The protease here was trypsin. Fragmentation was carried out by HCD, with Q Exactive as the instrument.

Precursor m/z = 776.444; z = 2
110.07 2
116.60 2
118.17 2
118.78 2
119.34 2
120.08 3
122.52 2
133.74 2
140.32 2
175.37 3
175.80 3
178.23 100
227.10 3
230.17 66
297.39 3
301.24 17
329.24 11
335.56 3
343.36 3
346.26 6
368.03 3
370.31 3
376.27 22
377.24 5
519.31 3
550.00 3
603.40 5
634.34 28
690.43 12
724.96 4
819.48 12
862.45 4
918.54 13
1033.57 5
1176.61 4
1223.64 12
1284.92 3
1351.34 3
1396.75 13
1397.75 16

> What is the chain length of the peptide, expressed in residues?
It contains 10 residues.

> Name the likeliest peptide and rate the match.
[+229.1629]-VW[+3.9949]DVESGGLK[+229.1629] - 90%

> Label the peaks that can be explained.
230.17 (intact tag) | 634.34 (b3) | 376.27 (y1) | 301.24 (a1) | 918.54 (y7) | 690.43 (y5) | 819.48 (y6) | 1223.64 (y9) | 329.24 (b1) | 603.40 (y4) | 1033.57 (y8) | 1176.61 (b9) | 862.45 (b5) | 519.31 (b2)

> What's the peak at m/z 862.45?
The signal at m/z 862.45 is annotated b5: the first 5 residues (VWDVE), charge 1+.

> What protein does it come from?
Ribosome biogenesis protein WDR12 (Wdr12, P61480), residues 282 to 291.